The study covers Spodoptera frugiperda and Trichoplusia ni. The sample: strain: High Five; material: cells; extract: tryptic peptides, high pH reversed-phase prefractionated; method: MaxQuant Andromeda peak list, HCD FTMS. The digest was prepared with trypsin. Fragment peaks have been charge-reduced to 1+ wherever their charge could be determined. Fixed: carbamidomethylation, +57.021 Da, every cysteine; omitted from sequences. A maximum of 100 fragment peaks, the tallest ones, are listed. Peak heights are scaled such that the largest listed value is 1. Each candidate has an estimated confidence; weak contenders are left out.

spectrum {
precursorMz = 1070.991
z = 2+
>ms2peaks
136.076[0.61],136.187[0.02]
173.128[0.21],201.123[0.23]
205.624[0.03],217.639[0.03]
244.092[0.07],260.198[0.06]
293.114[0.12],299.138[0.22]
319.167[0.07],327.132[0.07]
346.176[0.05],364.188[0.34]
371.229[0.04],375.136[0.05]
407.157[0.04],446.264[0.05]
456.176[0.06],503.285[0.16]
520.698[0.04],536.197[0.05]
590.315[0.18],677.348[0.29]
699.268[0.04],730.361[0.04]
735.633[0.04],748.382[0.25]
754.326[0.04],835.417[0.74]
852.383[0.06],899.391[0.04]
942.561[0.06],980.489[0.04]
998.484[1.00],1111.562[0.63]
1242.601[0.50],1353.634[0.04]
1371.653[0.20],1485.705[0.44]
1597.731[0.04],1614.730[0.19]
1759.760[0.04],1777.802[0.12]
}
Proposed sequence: SLYYENEMLYSASSGGELK
Conf.: 0.99
Modifications: none | Elemental formula: C94H141N21O34S | Calculated monoisotopic mass: 2139.9671 Da | Matched intensity: 89% | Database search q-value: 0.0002 | Source protein: P21-activated protein kinase-interacting protein 1-like (LOC113496909, A0A7E5VUU1) | Protein positions: 251-269 | Protein's organism: Trichoplusia ni | Neutral mass: 2139.967 Da | Order not fixed by the main ion series: S1-L2, G16-E17, L18-K19
Ion assignments: {"998.48": "y10", "835.42": "y9", "1111.56": "y11", "136.08": "imm(Y)", "1242.60": "y12", "1485.71": "y14", "364.19": "b3", "677.35": "y7", "748.38": "y8", "201.12": "b2", "173.13": "a2", "1371.65": "y13", "1614.73": "y15", "590.32": "y6", "503.29": "y5", "1777.80": "y16", "293.11": "int(YE)", "244.09": "int(EN)", "260.20": "y2", "456.18": "int(YYE)", "346.18": "b3-H2O", "446.26": "y4", "375.14": "int(NEM)", "536.20": "int(YENE)", "1353.63": "y13-H2O", "371.23": "y3-H2O", "407.16": "int(YEN)", "1597.73": "y15-NH3", "899.39": "b7"}